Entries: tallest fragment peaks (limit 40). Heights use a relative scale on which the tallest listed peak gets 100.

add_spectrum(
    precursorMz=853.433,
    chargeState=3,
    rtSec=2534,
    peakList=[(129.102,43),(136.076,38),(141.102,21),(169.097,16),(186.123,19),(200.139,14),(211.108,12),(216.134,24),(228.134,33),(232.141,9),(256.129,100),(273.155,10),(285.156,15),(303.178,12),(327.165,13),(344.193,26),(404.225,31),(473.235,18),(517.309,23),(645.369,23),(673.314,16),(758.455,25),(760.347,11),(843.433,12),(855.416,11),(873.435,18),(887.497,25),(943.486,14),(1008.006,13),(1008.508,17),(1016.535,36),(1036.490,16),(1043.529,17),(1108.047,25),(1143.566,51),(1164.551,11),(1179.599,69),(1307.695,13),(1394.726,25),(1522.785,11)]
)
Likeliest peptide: [+57.0215]-SKAEAESLYQSKYEELQITAGR
Match confidence: toss-up
Other contenders: SK[+57.0215]AEAESLYQSKYEELQITAGR (long shot)
Fragment annotation under the best match: 232.14 y2 +GR, 303.18 y3 +A, 404.23 y4 +T, 517.31 y5 +I, 645.37 y6 +Q, 758.46 y7 +L, 887.50 y8 +E, 1016.54 y9 +E, 1179.60 y10 +Y, 1307.70 y11 +K, 1394.73 y12 +S, 1522.79 y13 +Q, 843.43 y14^2+ +Y, 943.49 y16^2+ +SL, 1008.01 y17^2+ +E, 1043.53 y18^2+ +A, 1108.05 y19^2+ +E, 1143.57 y20^2+ +A, 273.16 b2 +[+57.0215]-SK, 344.19 b3 +A, 473.24 b4 +E, 673.31 b6 +AE, 760.35 b7 +S, 873.44 b8 +L, 1036.49 b9 +Y, 1164.55 b10 +Q, 256.13 b2-NH3, 327.17 b3-NH3, 855.42 b8-H2O, 200.14 int(KA), 216.13 int(SK), 136.08 Imm-Y, 1008.51 y17^2+ M+1

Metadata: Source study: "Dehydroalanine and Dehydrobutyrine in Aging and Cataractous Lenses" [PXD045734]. Source organism: Homo sapiens. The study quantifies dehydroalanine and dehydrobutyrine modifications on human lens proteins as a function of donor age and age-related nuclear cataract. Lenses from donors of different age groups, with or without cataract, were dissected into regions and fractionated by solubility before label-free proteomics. Recorded for this sample: material: lens fiber cells; extract: urea-insoluble fraction; lens region: cortex. Digestion enzyme: trypsin. MS2 spectra: HCD, acquired on Q Exactive.